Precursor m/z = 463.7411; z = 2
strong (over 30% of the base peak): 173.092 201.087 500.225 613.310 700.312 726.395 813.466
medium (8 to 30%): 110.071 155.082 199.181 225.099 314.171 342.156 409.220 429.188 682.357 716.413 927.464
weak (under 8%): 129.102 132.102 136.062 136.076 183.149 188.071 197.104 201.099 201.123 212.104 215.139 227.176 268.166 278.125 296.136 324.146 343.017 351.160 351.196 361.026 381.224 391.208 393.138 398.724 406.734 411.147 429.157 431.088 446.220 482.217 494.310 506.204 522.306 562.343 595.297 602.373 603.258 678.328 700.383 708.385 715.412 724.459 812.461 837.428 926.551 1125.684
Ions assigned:
342.156: y(2)
429.188: y(3)
500.225: y(4)
613.310: y(5)
726.395: y(6)
201.087: b(2)
314.171: b(3)
324.146: y(2)-H2O
482.217: y(4)-H2O
595.297: y(5)-H2O
708.385: y(6)-H2O
837.428: y(7)-H2O
173.092: a(2)
278.125: internal ASH-H2O
296.136: internal ASH
409.220: internal IASH
110.071: imm(H)
Interpretation: AEIIASHW
Confidence: 99%
PTMs: none
Formula: C43H63N11O12
Monoisotopic mass: 925.4658 Da
Intensity explained: 43%
Bonds covered: 5 of 7
Protein: Rabankyrin-5 (ANKFY1, Q9P2R3)
Taxon: Homo sapiens
Residues whose order the peaks leave open: A1-E2, H7-W8

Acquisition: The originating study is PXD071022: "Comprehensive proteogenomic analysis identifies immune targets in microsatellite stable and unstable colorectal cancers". Sample source (organism): Homo sapiens. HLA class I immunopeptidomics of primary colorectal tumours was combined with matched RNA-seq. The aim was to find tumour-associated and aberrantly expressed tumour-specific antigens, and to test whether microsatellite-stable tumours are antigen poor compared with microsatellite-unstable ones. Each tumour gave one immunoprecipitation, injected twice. Experimental condition: material: primary tumor tissue (colon); clinical group: colorectal signet ring cell carcinoma; extract: HLA class I peptides (W6/32 immunoprecipitation). Take into account that no protease digestion was applied to these peptides. The experiment used Orbitrap Ascend as its mass spectrometer.